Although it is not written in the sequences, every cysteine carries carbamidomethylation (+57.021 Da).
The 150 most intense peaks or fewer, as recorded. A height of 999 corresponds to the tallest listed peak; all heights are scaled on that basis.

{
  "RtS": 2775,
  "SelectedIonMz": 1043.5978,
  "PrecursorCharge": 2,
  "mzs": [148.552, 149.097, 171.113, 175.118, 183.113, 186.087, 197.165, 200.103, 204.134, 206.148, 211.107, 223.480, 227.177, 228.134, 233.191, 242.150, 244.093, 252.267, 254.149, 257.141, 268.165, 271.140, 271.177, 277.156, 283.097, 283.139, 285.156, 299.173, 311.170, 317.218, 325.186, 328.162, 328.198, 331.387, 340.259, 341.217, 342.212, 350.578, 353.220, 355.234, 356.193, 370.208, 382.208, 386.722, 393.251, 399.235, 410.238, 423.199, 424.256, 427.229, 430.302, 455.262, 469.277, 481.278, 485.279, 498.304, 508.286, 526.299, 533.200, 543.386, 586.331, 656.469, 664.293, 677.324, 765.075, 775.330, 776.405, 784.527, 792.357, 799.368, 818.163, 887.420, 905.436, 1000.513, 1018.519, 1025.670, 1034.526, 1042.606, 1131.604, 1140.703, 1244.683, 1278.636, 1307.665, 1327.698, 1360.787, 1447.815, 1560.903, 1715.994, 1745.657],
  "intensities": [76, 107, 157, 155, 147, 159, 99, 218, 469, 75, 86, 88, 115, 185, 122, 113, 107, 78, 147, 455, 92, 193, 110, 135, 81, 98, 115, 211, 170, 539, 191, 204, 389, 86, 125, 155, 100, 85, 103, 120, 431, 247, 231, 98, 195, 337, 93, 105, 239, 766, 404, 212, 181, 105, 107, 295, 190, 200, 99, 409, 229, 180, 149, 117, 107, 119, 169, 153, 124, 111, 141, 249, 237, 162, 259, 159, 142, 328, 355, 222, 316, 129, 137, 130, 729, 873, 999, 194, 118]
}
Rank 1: AVAGAGVLSGYDQLQILLLGK
ID confidence: 99%
Cleavages seen: 16 of 20 | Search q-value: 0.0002
Peak annotations:
- 171.113: b2
- 186.087: int(GAG)
- 200.103: int(AGA)
- 204.134: y2
- 228.134: int(VAG)
- 242.150: b3
- 271.177: a4
- 285.156: int(GAGV)
- 299.173: b4
- 317.218: y3
- 340.259: int(ILL)
- 341.217: int(AGVL)
- 342.212: a5
- 355.234: int(LQI)
- 370.208: b5
- 399.235: a6
- 427.229: b6
- 430.302: y4
- 498.304: a7
- 508.286: b7-H2O
- 526.299: b7
- 543.386: y5
- 656.469: y6
- 784.527: y7
- 1025.670: y9
- 1140.703: y10
- 1360.787: y12
- 1447.815: y13
- 1560.903: y14

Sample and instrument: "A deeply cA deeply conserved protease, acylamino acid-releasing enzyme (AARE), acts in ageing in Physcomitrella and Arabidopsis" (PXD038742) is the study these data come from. The study examines the role of acylamino acid-releasing enzymes (AARE), proteases acting on oxidized proteins, in plant ageing in the moss Physcomitrella and in Arabidopsis. Proteomics here covers immunoprecipitations of Citrine-tagged PpAARE isoforms from Physcomitrella protonema to identify the tagged protein and its interaction partners, including other AARE isoforms. Experimental condition: organism: Physcomitrella patens. Digest: trypsin. The peptides were measured on Q Exactive.